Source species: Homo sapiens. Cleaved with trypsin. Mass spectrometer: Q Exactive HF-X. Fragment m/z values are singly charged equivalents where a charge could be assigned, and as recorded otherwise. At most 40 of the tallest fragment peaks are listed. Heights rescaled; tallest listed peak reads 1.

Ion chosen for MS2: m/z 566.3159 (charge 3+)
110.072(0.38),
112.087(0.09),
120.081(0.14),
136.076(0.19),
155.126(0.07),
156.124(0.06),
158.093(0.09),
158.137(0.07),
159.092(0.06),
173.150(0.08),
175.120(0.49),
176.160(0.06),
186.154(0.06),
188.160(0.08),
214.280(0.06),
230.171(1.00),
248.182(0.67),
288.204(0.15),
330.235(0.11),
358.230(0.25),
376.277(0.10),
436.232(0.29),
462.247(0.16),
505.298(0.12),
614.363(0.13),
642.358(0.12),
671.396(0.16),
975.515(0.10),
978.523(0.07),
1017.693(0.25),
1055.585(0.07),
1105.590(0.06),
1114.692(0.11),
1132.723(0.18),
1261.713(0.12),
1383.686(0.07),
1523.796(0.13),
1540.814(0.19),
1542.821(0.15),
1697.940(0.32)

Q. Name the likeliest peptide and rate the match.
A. (+229.16)-QFHFK(+229.16)DFNR
Match confidence: 0.99
Runners-up: n/a

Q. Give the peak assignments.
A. 110.072 -> imm(H), 112.087 -> imm(R-NH3), 120.081 -> imm(F), 158.093 -> y1-NH3+, 175.120 -> y1+, 230.171 -> whole tag, 330.235 -> a1+, 358.230 -> b1+, 436.232 -> y3+, 505.298 -> b2+, 614.363 -> a3+, 642.358 -> b3+, 1055.585 -> y6+, 1261.713 -> b6+

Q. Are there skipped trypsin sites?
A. n = 1; after K5.